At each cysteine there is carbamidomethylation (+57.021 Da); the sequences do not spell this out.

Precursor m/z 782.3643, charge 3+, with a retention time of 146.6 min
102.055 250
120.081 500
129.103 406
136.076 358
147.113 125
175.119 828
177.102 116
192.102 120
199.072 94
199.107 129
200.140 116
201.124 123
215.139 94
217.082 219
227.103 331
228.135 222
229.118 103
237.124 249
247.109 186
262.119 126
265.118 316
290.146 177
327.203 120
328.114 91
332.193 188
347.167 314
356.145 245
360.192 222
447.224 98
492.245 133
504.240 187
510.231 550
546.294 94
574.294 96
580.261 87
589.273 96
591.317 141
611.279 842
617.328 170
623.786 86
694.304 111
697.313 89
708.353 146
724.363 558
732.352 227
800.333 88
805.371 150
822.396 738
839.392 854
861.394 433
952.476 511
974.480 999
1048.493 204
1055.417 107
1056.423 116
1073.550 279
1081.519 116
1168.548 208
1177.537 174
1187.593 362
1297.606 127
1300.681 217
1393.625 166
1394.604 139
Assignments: 175.119 y1 +R, 290.146 y2 +N[Deamidated], 347.167 y3 +G, 510.231 y4 +Y, 611.279 y5 +T, 724.363 y6 +L, 839.392 y7 +D, 952.476 y8 +L, 1081.519 y9 +E, 1168.548 y10 +S, 1297.606 y11 +E, 708.353 b6, 822.396 b7 +N, 1048.493 b9 +PE, 1177.537 b10 +E, 589.273 b10++, 1393.625 b12 +SE, 697.313 b12++, 247.109 y4-NH3++, 805.371 b7-NH3, 580.261 b10-H2O++, 623.786 b11-H2O++, 199.072 internal ES-H2O, 199.107 internal PE-CO, 201.124 internal LD-CO, 215.139 internal LT, 217.082 internal ES, 227.103 internal PE, 229.118 internal LD, 237.124 internal TY-CO, 262.119 internal FN, 265.118 internal TY, 356.145 internal PEE, 694.304 internal PGMFFN, 102.055 Imm-E, 120.081 Imm-F, 136.076 Imm-Y
Interpretation: KPGMFFNPEESELDLTYGN[Deamidated]R
Posterior probability: 99%
Next best: none found
Molecular formula: C104H153N25O35S
Error: +1.2 ppm
Matched intensity: 65%
Backbone bonds with an ion: 13 of 19
Protein: Glucose-6-phosphate 1-dehydrogenase (G6PD, P11413)
Position in protein: 408-427
Neutral mass: 2344.071 Da
Residues the ladder does not order: K1-F6, P8-E9

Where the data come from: Source organism: Homo sapiens. Sample conditions: strain: MCF7; material: cell line. The sample was digested using trypsin. Fragmented by HCD.